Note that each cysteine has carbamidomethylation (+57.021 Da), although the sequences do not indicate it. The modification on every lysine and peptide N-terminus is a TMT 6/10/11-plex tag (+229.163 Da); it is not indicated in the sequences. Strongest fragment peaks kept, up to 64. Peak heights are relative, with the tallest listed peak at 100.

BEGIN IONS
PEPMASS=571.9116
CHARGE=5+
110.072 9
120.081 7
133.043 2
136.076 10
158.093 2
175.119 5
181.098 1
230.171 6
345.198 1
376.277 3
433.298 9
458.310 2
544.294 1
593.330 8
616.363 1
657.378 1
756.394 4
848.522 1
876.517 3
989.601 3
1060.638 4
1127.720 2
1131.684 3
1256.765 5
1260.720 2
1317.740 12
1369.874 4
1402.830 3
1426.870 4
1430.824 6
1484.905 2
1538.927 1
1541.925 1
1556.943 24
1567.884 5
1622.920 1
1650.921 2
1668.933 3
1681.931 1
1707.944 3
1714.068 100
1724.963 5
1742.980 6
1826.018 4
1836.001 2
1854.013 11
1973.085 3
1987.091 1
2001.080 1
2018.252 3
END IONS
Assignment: RTELFIAAEGIHTGQFVYCGK 99%
Mods: only the fixed ones | Calculated monoisotopic mass: 2854.5206 Da | Explained intensity: 43% | Cleavages seen: 16 of 20 | Protein match: Large ribosomal subunit protein uL2 (RPL8, P62917) | Protein positions: 72-92 | Protein's organism: Homo sapiens | Observed mass: 2854.522 Da | Order not shown by the fragments: R1-E3, L4-F5, G14-Q15
Explained peaks:
mz,ion
110.072,H immonium
120.081,F immonium
133.043,C(cam) immonium
136.076,Y immonium
230.171,whole tag
376.277,y1
433.298,y2
593.330,y3
616.363,b3
756.394,y4
848.522,a5
876.517,b5
989.601,b6
1060.638,b7
1131.684,b8
1260.720,b9
1317.740,b10
1402.830,a11
1430.824,b11
1567.884,b12
1650.921,b13-H2O
1668.933,b13
1707.944,b14-H2O
1826.018,a15
1836.001,b15-H2O
1854.013,b15
1973.085,a16
2001.080,b16

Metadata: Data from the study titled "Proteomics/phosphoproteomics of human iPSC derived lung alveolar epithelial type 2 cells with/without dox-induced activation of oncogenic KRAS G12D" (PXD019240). Source species: Homo sapiens. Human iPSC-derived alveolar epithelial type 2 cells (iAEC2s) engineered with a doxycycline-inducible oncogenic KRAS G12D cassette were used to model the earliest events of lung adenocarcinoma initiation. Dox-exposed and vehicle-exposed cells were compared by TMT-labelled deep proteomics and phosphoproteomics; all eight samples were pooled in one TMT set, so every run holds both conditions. Conditions of this sample: strain: iPSC line with NKX2-1 GFP and SFTPC tdTomato reporters; material: iPSC-derived alveolar epithelial type 2 cells; genotype: doxycycline-inducible KRAS G12D in AAVS1; extract: whole proteome; tmt mix: doxycycline vs vehicle. Proteins were proteolysed with trypsin. The instrument in this experiment was Q Exactive HF-X. Note that fragments of known charge are reported as if singly charged.